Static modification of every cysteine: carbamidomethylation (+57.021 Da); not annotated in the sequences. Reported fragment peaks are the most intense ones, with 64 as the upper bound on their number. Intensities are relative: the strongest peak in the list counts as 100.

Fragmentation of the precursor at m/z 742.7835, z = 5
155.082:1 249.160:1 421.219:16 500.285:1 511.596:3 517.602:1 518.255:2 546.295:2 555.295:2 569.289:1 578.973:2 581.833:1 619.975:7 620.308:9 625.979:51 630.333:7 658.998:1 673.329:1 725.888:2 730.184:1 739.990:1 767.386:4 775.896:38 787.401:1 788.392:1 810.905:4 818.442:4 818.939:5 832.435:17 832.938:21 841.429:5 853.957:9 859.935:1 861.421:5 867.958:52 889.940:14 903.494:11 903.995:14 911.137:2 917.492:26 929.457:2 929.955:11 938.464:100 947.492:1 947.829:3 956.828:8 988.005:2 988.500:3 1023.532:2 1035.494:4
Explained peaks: y7 = 841.429 | y7^2 = 421.219 | y13^2 = 767.386 | y14^2 = 810.905 | y15^2 = 861.421 | y16^2 = 889.940 | y17^2 = 938.464 | y17^3 = 625.979 | y18^2 = 988.005 | y18^3 = 658.998 | b12^2 = 630.333 | b15^2 = 775.896 | b15^3 = 517.602 | b16^2 = 832.435 | b16^3 = 555.295 | b17^2 = 867.958 | b17^3 = 578.973 | b18^2 = 917.492 | b27^3 = 911.137 | b28^3 = 956.828 | y17-H2O^2 = 929.457 | y17-NH3^2 = 929.955 | int PG = 155.082 | b16^2 M+1 = 832.938 | y18^2 M+1 = 988.500
Match: APGRAPNQPRVDFSGIAVPGTSSSRPQHPGQQQQR as its M+1 isotope (confidence 90%)
PTMs: none | Elemental formula: C156H250N56O50 | Share of listed intensity explained: 82% | Cleavages seen: 11 of 34 | From protein: Protein DDI1 homolog 1 (DDI1, Q8WTU0) | Protein's organism: Homo sapiens | Observed mass: 3708.881 Da (M+1 peak)

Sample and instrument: Sample origin: Homo sapiens. Proteins were cut into peptides with trypsin. The spectra were recorded with HCD fragmentation.